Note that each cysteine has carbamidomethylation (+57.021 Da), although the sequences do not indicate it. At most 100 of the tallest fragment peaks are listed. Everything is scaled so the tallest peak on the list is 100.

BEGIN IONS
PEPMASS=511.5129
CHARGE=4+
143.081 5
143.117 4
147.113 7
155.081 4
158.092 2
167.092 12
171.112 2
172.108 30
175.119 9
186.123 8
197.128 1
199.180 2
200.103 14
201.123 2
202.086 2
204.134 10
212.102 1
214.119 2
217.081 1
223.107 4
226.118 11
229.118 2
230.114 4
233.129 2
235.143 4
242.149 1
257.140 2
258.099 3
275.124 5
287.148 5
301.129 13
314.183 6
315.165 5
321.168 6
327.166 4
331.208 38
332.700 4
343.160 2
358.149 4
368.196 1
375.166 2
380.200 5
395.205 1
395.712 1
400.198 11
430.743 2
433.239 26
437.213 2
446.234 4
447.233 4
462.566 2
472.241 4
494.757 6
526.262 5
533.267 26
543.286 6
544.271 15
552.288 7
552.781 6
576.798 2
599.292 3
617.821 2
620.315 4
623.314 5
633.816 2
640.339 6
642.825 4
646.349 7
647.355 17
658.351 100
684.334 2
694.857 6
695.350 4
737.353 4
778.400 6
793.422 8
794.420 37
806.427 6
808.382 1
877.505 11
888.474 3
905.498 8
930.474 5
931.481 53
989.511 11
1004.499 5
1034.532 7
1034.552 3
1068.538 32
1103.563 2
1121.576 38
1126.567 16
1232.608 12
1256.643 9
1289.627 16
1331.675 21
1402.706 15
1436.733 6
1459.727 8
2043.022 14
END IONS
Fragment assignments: {"147.11": "y1", "204.13": "y2", "433.24": "y4", "658.35": "y6", "380.20": "y7++", "806.43": "b6", "905.50": "b7", "1034.53": "b8", "1121.58": "b9", "642.83": "b10++", "462.57": "b11+++", "186.12": "y2-H2O", "314.18": "y3-H2O", "315.17": "y3-NH3", "543.29": "y5-H2O", "544.27": "y5-NH3", "640.34": "y6-H2O", "321.17": "y6-NH3++", "287.15": "b2-NH3", "395.21": "b6-NH3++", "888.47": "b7-NH3", "1103.56": "b9-H2O", "552.29": "b9-H2O++", "552.78": "b9-NH3++", "633.82": "b10-H2O++", "684.33": "b11-H2O++", "877.51": "a7", "2043.02": "parent", "327.17": "TPQ internal", "343.16": "NVE internal", "375.17": "PYN internal"}
Proposed peptide: FRKPYNVESYTPQTQGK
ID confidence: near certain, 99%
Modifications: none | Error: +0.2 ppm | Bonds covered: 9 of 16 | Protein: Complement component C8 beta chain (C8B, P07358) | Species: Homo sapiens | Residues the ladder does not order: F1-N6, P12-Q13, T14-Q15

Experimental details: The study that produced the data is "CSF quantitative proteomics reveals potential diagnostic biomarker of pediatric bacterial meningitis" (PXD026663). The sample analysed here came from Homo sapiens. Sample conditions: material: cerebrospinal fluid. The protease used was trypsin. Tandem mass spectra were obtained on Q Exactive. These are deconvoluted peaks, so an ion of higher charge, the precursor included, can appear at its 1+ m/z.